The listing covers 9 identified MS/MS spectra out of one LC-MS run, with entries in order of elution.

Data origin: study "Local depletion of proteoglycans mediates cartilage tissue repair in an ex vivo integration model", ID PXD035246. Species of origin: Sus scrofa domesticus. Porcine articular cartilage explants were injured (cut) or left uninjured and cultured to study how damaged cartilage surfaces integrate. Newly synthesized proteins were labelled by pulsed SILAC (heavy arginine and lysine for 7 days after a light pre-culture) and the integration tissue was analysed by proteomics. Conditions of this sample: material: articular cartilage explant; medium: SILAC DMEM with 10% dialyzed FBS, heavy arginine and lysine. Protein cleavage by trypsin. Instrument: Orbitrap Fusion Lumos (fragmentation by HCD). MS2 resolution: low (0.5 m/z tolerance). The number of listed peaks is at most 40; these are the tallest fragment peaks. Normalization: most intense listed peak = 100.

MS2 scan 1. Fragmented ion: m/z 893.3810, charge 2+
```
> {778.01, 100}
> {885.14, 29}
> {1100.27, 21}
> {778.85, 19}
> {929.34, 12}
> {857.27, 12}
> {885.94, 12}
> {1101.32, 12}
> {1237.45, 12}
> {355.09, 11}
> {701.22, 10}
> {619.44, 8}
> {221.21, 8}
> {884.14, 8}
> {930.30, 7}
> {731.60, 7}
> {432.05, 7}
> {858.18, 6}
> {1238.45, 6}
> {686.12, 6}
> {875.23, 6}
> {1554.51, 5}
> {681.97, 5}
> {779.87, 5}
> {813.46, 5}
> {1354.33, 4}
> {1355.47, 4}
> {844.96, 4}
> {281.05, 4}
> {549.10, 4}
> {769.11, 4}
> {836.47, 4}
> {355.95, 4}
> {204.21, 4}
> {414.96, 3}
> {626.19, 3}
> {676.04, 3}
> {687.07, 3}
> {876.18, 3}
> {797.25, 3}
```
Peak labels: 432.05 (y3) | 929.34 (y8) | 1100.27 (y10) | 1237.45 (y11) | 619.44 (y11^2) | 701.22 (y12^2) | 1554.51 (y14) | 778.01 (y14^2) | 813.46 (y15^2) | 549.10 (b5) | 686.12 (b6) | 857.27 (b8) | 1354.33 (b13) | 414.96 (y3-NH3) | 885.14 (precursor-NH3^2) | 687.07 (b6+i) | 858.18 (b8+i) | 930.30 (y8+i) | 1101.32 (y10+i) | 1238.45 (y11+i) | 1355.47 (b13+i)
Possible identities: {"C(+57.02)APGYHGNPSQGQPC(+57.02)R": "90%"}
Calculated monoisotopic mass: 1784.7471 Da

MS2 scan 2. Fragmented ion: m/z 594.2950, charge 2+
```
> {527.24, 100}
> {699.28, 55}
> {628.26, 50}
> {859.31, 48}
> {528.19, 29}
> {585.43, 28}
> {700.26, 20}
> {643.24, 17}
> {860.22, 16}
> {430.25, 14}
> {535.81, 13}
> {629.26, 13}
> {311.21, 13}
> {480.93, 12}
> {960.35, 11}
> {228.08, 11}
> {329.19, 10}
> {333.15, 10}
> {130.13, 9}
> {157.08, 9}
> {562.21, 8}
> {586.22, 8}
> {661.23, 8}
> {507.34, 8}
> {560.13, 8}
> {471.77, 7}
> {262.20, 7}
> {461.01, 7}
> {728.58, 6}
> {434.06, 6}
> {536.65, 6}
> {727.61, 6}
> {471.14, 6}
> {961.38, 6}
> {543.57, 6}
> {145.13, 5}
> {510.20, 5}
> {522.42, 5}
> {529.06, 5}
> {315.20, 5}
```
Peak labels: 333.15 (y3) | 430.25 (y4) | 527.24 (y5) | 628.26 (y6) | 699.28 (y7) | 859.31 (y8) | 960.35 (y9) | 480.93 (y9^2) | 157.08 (b2) | 228.08 (b3) | 329.19 (b4) | 560.13 (b6) | 661.23 (b7) | 510.20 (y5-NH3) | 535.81 (y11-H2O^2) | 311.21 (b4-H2O) | 471.14 (b5-H2O) | 643.24 (b7-H2O) | 585.43 (precursor-H2O^2) | 528.19 (y5+i) | 629.26 (y6+i) | 700.26 (y7+i) | 860.22 (y8+i) | 961.38 (y9+i)
Possible identities: {"VGATC(+57.02)ATPPSAR": "99%"}
Calculated monoisotopic mass: 1186.5765 Da

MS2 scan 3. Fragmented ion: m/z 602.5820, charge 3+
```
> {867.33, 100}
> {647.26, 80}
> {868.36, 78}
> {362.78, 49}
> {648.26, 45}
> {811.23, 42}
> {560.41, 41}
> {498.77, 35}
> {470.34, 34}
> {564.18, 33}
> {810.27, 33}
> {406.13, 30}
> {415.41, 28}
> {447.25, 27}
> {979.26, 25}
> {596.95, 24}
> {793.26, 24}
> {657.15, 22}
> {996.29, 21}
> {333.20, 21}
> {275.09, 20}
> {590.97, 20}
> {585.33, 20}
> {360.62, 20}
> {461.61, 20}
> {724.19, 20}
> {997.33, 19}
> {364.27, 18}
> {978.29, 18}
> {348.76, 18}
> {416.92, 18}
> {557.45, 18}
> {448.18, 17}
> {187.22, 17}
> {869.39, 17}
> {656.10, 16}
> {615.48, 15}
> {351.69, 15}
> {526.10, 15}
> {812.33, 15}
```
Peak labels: 333.20 (y3) | 447.25 (y4) | 560.41 (y5) | 647.26 (y6) | 810.27 (y7) | 867.33 (y8) | 275.09 (b2) | 564.18 (b4) | 724.19 (b5) | 362.78 (b5^2) | 811.23 (b6) | 470.34 (b7^2) | 996.29 (b8) | 406.13 (b6^2 or y7^2) | 793.26 (b6-H2O or y7-NH3) | 978.29 (b8-H2O or y9-NH3) | 648.26 (y6+i) | 812.33 (b6+i)
Possible identities: {"HHC(+57.02)EC(+57.02)SQGYSLNADK": "99%"}
Calculated monoisotopic mass: 1804.7257 Da

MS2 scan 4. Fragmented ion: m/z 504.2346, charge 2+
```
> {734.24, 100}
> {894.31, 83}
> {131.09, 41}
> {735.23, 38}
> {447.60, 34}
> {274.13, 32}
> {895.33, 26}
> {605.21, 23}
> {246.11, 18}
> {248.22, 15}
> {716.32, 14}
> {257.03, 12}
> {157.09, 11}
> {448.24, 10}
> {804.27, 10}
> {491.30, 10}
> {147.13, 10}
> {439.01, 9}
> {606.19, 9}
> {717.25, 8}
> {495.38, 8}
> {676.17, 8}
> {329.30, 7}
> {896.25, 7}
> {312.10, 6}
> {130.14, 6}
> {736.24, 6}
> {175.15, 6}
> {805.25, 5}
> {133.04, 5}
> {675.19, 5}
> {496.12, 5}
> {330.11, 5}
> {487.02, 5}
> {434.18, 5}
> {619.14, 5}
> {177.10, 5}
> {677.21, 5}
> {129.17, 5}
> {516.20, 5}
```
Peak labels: 147.13 (y1) | 248.22 (y2) | 434.18 (y3) | 491.30 (y4) | 605.21 (y5) | 734.24 (y6) | 894.31 (y7) | 447.60 (y7^2) | 274.13 (b2) | 129.17 (y1-H2O) | 130.14 (y1-NH3) | 716.32 (y6-H2O) | 246.11 (a2) | 495.38 (precursor-H2O^2) | 606.19 (y5+i) | 735.23 (y6+i) | 895.33 (y7+i)
Possible identities: {"LC(+57.02)ENGWTK": "99%"}
Calculated monoisotopic mass: 1006.4542 Da

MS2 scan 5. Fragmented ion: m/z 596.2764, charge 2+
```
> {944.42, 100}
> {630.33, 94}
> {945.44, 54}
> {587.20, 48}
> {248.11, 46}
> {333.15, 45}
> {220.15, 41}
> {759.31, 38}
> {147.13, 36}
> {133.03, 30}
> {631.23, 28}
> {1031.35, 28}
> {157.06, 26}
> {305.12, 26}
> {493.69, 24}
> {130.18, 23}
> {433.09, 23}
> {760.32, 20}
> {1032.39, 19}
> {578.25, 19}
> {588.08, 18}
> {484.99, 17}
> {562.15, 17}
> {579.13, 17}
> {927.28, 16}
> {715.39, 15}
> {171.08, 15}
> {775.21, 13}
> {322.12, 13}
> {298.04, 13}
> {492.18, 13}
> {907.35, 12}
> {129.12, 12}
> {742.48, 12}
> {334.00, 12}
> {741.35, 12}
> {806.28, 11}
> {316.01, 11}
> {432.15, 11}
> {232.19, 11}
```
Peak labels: 147.13 (y1) | 333.15 (y2) | 630.33 (y5) | 759.31 (y6) | 944.42 (y8) | 1031.35 (y9) | 248.11 (b2) | 305.12 (b3) | 433.09 (b4) | 562.15 (b5) | 129.12 (y1-H2O) | 741.35 (y6-H2O) | 133.03 (a1) | 220.15 (a2) | 587.20 (precursor-H2O^2) | 631.23 (y5+i) | 760.32 (y6+i) | 945.44 (y8+i) | 1032.39 (y9+i)
Possible identities: {"C(+57.02)SGQEPSLWK": "99%"}
Calculated monoisotopic mass: 1190.5390 Da

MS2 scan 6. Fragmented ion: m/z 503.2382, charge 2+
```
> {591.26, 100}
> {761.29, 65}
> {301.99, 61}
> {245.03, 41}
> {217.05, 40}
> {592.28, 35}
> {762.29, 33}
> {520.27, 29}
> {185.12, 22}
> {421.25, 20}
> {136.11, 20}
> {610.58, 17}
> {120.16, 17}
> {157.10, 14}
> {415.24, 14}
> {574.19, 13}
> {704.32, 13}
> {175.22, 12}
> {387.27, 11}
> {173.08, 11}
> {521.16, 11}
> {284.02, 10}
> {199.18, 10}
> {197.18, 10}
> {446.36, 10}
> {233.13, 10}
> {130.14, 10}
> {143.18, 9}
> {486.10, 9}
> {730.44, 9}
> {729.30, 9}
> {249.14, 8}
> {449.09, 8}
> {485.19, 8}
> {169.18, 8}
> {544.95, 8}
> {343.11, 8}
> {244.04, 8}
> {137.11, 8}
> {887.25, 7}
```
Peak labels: 175.22 (y1) | 421.25 (y3) | 520.27 (y4) | 591.26 (y5) | 704.32 (y6) | 761.29 (y7) | 245.03 (b2) | 301.99 (b3) | 415.24 (b4) | 486.10 (b5) | 157.10 (y1-H2O) | 574.19 (y5-NH3) | 284.02 (b3-H2O) | 217.05 (a2) | 521.16 (y4+i) | 592.28 (y5+i) | 762.29 (y7+i)
Possible identities: {"DEGLAVMDR": "99%"}
Calculated monoisotopic mass: 1004.4597 Da

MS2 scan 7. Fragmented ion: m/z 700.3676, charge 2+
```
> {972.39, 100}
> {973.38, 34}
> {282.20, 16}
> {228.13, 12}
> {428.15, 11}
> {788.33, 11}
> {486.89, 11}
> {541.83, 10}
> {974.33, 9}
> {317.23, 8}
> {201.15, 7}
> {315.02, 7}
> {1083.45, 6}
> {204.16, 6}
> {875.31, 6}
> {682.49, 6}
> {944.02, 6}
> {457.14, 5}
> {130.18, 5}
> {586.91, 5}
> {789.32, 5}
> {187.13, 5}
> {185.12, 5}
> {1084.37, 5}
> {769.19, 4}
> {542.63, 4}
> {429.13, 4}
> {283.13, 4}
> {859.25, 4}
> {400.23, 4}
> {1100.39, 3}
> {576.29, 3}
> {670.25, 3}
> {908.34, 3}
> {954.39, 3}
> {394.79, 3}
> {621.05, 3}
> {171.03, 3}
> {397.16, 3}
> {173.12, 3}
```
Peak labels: 204.16 (y2) | 576.29 (y5) | 788.33 (y7) | 394.79 (y7^2) | 875.31 (y8) | 972.39 (y9) | 486.89 (y9^2) | 1100.39 (y10) | 201.15 (b2) | 428.15 (b4) | 187.13 (y2-NH3) | 954.39 (y9-H2O) | 1083.45 (y10-NH3) | 541.83 (y10-H2O^2) | 282.20 (b3-H2O) | 173.12 (a2) | 400.23 (a4) | 429.13 (b4+i) | 789.32 (y7+i) | 973.38 (y9+i) | 1084.37 (y10-NH3+i)
Possible identities: {"LSVQPSPDC(+57.02)IVGK": "99%"}
Calculated monoisotopic mass: 1398.7177 Da

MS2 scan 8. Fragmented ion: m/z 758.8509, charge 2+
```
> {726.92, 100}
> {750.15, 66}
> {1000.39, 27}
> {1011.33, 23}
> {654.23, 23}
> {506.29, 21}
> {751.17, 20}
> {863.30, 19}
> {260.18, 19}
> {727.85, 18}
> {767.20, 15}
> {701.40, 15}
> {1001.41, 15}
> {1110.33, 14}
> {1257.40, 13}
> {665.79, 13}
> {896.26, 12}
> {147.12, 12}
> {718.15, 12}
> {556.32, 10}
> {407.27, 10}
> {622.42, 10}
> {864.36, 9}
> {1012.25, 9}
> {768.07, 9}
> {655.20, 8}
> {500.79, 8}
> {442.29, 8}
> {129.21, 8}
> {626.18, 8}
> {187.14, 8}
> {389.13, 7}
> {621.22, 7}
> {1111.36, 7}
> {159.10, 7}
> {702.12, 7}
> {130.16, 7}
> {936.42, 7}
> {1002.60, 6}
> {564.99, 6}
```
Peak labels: 147.12 (y1) | 260.18 (y2) | 407.27 (y3) | 506.29 (y4) | 621.22 (y5) | 863.30 (y7) | 1000.39 (y8) | 500.79 (y8^2) | 564.99 (y9^2) | 622.42 (y10^2) | 665.79 (y11^2) | 701.40 (y12^2) | 187.14 (b2) | 654.23 (b6) | 767.20 (b7) | 896.26 (b8) | 1011.33 (b9) | 1110.33 (b10) | 1257.40 (b11) | 159.10 (a2) | 626.18 (a6) | 655.20 (b6+i) | 768.07 (b7+i) | 864.36 (y7+i) | 1001.41 (y8+i) | 1012.25 (b9+i)
Possible identities: {"DASDQHIEDVM(+15.99)LK": "99%"}
Calculated monoisotopic mass: 1515.6875 Da

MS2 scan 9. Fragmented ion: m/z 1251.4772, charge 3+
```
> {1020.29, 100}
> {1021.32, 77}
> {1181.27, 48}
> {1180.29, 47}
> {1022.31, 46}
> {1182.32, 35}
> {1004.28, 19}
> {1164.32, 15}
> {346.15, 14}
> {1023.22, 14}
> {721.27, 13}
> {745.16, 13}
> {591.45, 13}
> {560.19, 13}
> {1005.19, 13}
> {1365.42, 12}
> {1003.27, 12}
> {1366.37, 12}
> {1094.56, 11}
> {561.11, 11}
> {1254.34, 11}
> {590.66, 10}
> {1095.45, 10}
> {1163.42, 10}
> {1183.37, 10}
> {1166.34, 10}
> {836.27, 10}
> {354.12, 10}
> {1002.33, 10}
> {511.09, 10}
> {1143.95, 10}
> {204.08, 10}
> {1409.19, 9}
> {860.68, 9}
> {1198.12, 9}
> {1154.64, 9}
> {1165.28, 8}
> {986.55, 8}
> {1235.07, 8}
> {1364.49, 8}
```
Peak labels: 204.08 (y2) | 561.11 (y5) | 721.27 (y6) | 836.27 (y7) | 1020.29 (y9) | 511.09 (y9^2) | 1180.29 (y10) | 590.66 (y10^2) | 1364.49 (y12) | 346.15 (b3) | 560.19 (b5) | 745.16 (b7) | 1004.28 (b9) | 1164.32 (b10) | 1002.33 (y9-H2O) | 1003.27 (y9-NH3) | 1005.19 (b9+i) | 1021.32 (y9+i) | 1165.28 (b10+i)
Possible identities: {"GQC(+57.02)VDGQC(+57.02)VC(+57.02)NEGFTGEDC(+57.02)SQLAC(+57.02)PSDC(+57.02)NDQGK": "90%"}
Calculated monoisotopic mass: 3751.4008 Da